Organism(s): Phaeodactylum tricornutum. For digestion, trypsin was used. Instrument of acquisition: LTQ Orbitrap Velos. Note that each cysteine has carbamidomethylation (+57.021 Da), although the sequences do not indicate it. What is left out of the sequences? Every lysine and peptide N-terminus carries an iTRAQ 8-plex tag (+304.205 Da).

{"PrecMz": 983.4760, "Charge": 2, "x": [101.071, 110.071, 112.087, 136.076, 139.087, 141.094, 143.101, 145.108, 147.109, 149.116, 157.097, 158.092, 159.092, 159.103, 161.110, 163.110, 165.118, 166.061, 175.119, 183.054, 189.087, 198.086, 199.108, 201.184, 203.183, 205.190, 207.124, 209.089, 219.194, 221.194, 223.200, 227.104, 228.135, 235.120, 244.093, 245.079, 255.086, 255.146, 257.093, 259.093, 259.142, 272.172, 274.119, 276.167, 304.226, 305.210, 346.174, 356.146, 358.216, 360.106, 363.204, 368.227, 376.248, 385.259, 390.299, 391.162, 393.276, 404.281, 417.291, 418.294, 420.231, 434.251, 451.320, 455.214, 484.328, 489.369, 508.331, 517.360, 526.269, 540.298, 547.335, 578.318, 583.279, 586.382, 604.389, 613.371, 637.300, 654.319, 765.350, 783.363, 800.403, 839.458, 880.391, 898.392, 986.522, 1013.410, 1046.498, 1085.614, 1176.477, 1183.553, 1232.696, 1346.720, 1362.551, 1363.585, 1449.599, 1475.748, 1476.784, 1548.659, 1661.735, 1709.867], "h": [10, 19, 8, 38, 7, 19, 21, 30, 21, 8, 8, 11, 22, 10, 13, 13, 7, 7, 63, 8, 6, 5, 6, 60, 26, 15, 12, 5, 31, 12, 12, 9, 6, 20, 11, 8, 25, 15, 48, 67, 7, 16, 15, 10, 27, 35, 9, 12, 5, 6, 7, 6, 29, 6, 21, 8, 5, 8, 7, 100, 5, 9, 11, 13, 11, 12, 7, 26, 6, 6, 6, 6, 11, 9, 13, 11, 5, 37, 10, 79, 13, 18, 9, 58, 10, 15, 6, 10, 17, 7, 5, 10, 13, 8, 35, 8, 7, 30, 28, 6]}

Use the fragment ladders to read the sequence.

In neutral form, the 2+ precursor at m/z 983.4760 has a mass of 1964.937 Da.

Reading from the C-terminal end, the y series starts at water plus a proton (19.018):
y1 175.119: +156.101 = R
y2 276.167: +101.048 = T
y3 363.204: +87.037 = S
y4 526.269: +163.065 = Y
y5 583.279: +57.010 = G
y6 654.319: +71.040 = A
y7 783.363: +129.044 = E
y8 898.392: +115.029 = possibly D
y9 1013.410: +115.018 = D
y10 1176.477: +163.067 = Y
y11 1362.551: +186.074 = W
y12 1449.599: +87.048 = S
y13 1548.659: +99.060 = V
From: last y ion; to: whole peptide (MH+); difference: 417.29 = L/I with the terminal +304.21

b ions: N-terminus first, starting mass one proton (1.007):
b1 418.294: +417.287 = L/I with the terminal +304.21
b2 517.360: +99.066 = V
b3 604.389: +87.029 = S

So far the sequence reads LVSWYD{115.029}EAGYSTR, with masses in place of the unread parts. L = Leu or Ile.

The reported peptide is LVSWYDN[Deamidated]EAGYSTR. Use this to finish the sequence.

115.029 = N[Deamidated] (calculated 115.027)
Calculated mass 1964.942 Da; observed 1964.937 Da.

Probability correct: 0.99
Annotation:
418.294,b1
783.363,y7
175.119,y1
898.392,y8
136.076,imm. Y
654.319,y6
305.210,cleaved tag
1449.599,y12
1548.659,y13
517.360,b2
159.092,imm. W
390.299,a1
1176.477,y10
1013.410,y9
604.389,b3
1362.551,y11
489.369,a2
583.279,y5
158.092,y1-NH3
276.167,y2
765.350,y7-H2O
346.174,y3-NH3
586.382,b3-H2O
880.391,y8-H2O
112.087,imm. R-NH3
363.204,y3
259.142,y2-NH3
526.269,y4
360.106,int. DN[Deamidated]E
637.300,y6-NH3